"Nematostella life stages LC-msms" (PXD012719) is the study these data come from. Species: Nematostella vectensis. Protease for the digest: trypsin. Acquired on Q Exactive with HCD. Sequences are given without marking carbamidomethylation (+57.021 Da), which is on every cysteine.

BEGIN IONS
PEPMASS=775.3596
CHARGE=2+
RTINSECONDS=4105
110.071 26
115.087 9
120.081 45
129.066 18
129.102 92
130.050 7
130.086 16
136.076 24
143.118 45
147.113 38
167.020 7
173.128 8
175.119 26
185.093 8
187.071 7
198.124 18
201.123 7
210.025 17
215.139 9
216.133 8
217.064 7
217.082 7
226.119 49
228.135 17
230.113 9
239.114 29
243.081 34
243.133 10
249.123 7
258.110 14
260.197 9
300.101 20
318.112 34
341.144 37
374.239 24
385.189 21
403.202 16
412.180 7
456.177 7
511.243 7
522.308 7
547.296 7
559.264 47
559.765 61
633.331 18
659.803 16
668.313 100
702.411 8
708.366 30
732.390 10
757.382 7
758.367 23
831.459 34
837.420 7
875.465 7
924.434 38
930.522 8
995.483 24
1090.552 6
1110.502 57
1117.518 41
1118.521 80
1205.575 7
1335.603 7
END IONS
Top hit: AGESDCVENTINLK (confidence 0.90)
Molecular formula: C62H104N18O26S
Share of listed intensity explained: 20%
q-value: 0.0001
Protein: 2-amino-4-hydroxy-6-hydroxymethyldihydropteridine diphosphokinase (NEMVEDRAFT_v1g198994, A7RLU0)
Protein positions: 41-54
Matched peaks:
147.113  y1 +K
260.197  y2 +L
374.239  y3 +N
702.411  y6 +NTI
831.459  y7 +E
930.522  y8 +V
1090.552  y9 +C
1205.575  y10 +D
129.066  b2 +AG
258.110  b3 +E
129.102  y1-H2O
130.086  y1-NH3
230.113  a3